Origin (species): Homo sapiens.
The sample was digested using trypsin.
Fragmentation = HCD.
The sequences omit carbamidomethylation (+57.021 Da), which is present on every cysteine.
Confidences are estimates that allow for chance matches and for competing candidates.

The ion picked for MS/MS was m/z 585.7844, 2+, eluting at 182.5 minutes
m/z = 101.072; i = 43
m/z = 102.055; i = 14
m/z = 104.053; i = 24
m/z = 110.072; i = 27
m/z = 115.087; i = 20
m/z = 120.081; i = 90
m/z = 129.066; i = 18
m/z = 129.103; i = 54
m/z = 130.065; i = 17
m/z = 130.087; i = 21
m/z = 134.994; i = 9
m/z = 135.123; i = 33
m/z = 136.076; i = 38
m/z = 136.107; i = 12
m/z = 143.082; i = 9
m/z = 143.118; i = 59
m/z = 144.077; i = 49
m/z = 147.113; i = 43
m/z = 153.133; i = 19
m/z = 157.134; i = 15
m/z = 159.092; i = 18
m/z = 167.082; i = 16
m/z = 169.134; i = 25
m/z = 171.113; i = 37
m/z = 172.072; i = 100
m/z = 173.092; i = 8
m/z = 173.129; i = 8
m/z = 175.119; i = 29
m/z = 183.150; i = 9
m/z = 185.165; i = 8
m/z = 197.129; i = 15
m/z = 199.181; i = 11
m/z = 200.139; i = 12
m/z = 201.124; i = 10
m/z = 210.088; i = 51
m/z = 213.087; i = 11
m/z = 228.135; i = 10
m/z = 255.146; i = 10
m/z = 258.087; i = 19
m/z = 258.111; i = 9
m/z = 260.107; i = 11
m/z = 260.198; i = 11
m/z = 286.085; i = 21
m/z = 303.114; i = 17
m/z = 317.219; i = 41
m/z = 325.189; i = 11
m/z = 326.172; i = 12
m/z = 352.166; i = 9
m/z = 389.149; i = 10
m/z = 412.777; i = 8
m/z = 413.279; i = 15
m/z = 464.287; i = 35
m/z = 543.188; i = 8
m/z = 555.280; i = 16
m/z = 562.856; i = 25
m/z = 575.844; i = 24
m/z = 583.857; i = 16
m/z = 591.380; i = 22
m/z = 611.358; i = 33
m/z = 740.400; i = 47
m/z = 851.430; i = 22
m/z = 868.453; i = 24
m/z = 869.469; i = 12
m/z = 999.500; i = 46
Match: (carb)-QMQEFFGLK
Probability correct: 0.99
Molecular formula: C53H79N13O15S | Protein: Interstitial collagenase (MMP1, P03956) | Residues: 66-74 | Residues the ladder does not order: none
Ion assignments: 101.07: imm. Q | 102.06: imm. E | 104.05: imm. M | 120.08: imm. F | 129.10: y1-H2O | 130.09: y1-NH3 | 143.12: int(GL-CO) | 144.08: a1 | 147.11: y1 | 171.11: int(GL) | 172.07: b1 | 258.11: int(QE) | 260.11: int(MQ) | 260.20: y2 | 286.09: b2-NH3 | 303.11: b2 | 317.22: y3 | 352.17: int(FFG) | 389.15: int(MQE) | 464.29: y4 | 543.19: b4-NH3 | 611.36: y5 | 740.40: y6 | 851.43: y7-NH3 | 868.45: y7 | 999.50: y8